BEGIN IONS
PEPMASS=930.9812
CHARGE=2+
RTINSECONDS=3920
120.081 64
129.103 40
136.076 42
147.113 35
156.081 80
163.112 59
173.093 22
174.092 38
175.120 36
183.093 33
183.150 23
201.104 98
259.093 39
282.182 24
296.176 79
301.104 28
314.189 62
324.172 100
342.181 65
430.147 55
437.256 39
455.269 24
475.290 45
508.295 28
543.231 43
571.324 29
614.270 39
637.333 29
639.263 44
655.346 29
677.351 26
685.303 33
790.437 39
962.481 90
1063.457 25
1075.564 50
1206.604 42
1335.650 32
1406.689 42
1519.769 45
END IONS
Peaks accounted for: y1 147.11; y4 475.29; y6 677.35; y7 790.44; y9 962.48; y10 1075.56; y11 1206.60; y12 1335.65; y13 1406.69; y14 1519.77; b2 342.18; b3 455.27; b5 655.35; y1-H2O 129.10; b2-H2O 324.17; b3-H2O 437.26; b4-H2O 508.30; b5-H2O 637.33; a1 201.10; a2 314.19
Shortlist:
- [Acetyl]-WLLAEMLGDLSDSQLK 0.60
- something unlisted 0.40
Neutral mass: 1859.948 Da

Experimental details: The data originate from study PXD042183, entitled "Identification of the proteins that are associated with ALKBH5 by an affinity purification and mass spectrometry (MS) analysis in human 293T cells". Species of origin: Homo sapiens. Cleaved with trypsin. Fragmentation by HCD; spectra measured on Q Exactive.